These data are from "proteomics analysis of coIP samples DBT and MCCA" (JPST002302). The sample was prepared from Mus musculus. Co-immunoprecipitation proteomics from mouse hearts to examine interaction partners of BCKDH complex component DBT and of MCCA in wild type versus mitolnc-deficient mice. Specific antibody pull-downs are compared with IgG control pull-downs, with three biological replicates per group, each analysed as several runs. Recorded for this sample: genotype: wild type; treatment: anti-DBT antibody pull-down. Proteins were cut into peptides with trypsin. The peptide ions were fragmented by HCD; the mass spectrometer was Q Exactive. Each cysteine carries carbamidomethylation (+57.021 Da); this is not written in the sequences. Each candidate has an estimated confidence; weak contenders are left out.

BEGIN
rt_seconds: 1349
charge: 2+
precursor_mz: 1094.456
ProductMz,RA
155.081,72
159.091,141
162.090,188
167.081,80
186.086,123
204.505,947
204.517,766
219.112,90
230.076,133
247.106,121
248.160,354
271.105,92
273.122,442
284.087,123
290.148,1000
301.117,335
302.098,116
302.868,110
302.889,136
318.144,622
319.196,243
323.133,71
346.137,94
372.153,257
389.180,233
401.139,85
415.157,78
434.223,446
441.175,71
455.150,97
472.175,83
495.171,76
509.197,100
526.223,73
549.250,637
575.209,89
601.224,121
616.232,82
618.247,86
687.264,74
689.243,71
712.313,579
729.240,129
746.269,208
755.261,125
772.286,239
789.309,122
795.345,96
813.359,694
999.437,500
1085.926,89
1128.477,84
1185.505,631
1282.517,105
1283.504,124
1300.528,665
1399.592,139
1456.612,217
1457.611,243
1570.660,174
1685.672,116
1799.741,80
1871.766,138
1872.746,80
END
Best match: [+26.0157]-QYANDNGVDGEWTYDDATK
Conf.: 0.80
Competing matches: another sequence or form (0.20)
Observed mass: 2186.897 Da
Assignments:
* 248.160 = y2
* 319.196 = y3
* 434.223 = y4
* 549.250 = y5
* 712.313 = y6
* 813.359 = y7
* 999.437 = y8
* 1128.477 = y9
* 1185.505 = y10
* 1300.528 = y11
* 1399.592 = y12
* 1456.612 = y13
* 1570.660 = y14
* 1685.672 = y15
* 1799.741 = y16
* 155.081 = b1
* 318.144 = b2
* 389.180 = b3
* 618.247 = b5
* 789.309 = b7
* 795.345 = y7-H2O
* 1282.517 = y11-H2O
* 1283.504 = y11-NH3
* 301.117 = b2-NH3
* 372.153 = b3-NH3
* 601.224 = b5-NH3
* 772.286 = b7-NH3
* 290.148 = a2
* 186.086 = int(AN)
* 230.076 = int(ND)
* 284.087 = int(DGE-H2O)
* 302.098 = int(DGE)
* 401.139 = int(NDNG)
* 415.157 = int(ANDN)
* 495.171 = int(TYDD)
* 159.091 = imm W
* 1457.611 = y13 M+1